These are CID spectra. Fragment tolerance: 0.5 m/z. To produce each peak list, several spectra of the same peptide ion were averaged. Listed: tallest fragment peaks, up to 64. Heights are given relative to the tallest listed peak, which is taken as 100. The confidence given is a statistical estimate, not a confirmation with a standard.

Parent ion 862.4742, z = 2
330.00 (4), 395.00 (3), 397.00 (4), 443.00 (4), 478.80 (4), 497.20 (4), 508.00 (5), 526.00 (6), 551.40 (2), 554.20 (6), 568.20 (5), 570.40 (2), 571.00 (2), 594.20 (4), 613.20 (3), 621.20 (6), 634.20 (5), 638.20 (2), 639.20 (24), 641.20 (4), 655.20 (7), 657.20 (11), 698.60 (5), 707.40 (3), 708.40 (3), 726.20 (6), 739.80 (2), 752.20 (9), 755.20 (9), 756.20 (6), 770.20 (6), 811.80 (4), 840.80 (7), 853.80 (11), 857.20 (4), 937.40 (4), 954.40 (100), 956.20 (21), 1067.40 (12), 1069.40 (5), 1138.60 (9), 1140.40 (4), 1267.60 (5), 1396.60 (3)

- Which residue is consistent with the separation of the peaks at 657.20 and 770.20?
  A gap of 113.00 fits leucine or isoleucine (L/I), residue mass 113.08.

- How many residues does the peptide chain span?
  Residue count: 16.

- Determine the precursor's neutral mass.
  Applying (m/z − 1.00728) × 2 yields 1722.934 Da.

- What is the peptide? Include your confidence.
  TIIEEAIPMATGPKPR (prob. 0.99)

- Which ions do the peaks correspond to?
  y4	497.20
y5	554.20
y6	655.20
y7	726.20
y8	857.20
y9	954.40
y10	1067.40
y11	1138.60
y12	1267.60
y12^2	634.20
y13	1396.60
y14^2	755.20
y15^2	811.80
b6	657.20
b7	770.20
b10	1069.40
y6-NH3	638.20
y7-H2O	708.40
y9-NH3	937.40
b5-H2O	568.20
b6-H2O	639.20
b7-H2O	752.20

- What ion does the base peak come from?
  It is y9 at m/z 954.40: the last 9 residues (PMATGPKPR), charge 1+.